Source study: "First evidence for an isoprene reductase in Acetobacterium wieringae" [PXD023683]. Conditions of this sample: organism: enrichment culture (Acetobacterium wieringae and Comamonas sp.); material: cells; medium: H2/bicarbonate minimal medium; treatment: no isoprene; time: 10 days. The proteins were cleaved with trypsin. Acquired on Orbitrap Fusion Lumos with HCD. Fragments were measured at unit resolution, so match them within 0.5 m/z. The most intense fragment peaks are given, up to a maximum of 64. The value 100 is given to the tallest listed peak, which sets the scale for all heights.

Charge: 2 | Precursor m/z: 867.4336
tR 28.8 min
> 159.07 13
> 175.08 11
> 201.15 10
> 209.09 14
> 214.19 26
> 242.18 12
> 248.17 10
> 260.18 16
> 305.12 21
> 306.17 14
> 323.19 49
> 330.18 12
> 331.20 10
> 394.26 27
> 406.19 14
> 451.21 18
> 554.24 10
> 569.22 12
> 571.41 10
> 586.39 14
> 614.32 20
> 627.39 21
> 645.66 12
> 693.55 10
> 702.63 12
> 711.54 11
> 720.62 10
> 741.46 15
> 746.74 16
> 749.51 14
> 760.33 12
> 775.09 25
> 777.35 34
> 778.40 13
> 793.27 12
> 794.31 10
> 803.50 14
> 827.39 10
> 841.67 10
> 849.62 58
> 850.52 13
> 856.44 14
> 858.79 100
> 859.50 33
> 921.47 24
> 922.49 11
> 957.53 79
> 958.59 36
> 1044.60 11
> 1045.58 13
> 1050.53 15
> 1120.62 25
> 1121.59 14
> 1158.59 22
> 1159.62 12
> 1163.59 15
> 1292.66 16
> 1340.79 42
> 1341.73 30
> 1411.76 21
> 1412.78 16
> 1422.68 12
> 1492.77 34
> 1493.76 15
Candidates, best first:
1) ANHAGYYPNSTNIALK	0.99
Chemical formula: C77H116N22O24; Precursor mass error: -0.4 ppm; Matched intensity: 52%; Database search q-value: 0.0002
Fragment ions: 858.79: parent-H2O²⁺; 957.53: y9; 323.19: b3; 1340.79: y12; 958.59: y9 13C; 777.35: b7; 1341.73: y12 13C; 394.26: b4; 1120.62: y10; 775.09: y14²⁺; 1158.59: b11-H2O; 305.12: b3-H2O; 1411.76: y13; 614.32: b6; 451.21: b5; 260.18: y2; 1412.78: y13 13C; 586.39: a6; 856.44: b8-H2O; 1121.59: y10 13C; 778.40: b7 13C; 1159.62: b11-H2O 13C; 760.33: b7-NH3; 242.18: y2-H2O